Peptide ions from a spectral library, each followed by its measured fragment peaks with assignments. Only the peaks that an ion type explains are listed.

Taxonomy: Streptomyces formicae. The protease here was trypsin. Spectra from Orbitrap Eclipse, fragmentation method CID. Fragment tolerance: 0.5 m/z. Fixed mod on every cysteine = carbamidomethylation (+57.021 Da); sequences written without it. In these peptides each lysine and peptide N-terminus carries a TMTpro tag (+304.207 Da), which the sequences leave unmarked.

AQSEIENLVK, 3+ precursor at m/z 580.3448
451.3 | 999 "y1"
452.3 | 264 "y1 iso1"
481.8 | 104 "b6++"
538.8 | 157 "b7++"
550.4 | 969 "y2"
551.5 | 335 "y2 iso1"
595.4 | 880 "b8++"
644.9 | 544 "b9++"
663.6 | 22 "y3"
720.4 | 73 "b4"
833.5 | 78 "b5"
834.5 | 50 "b5 iso1"
962.6 | 29 "b6"
963.6 | 21 "b6 iso1"
Match confidence: almost certain, 99%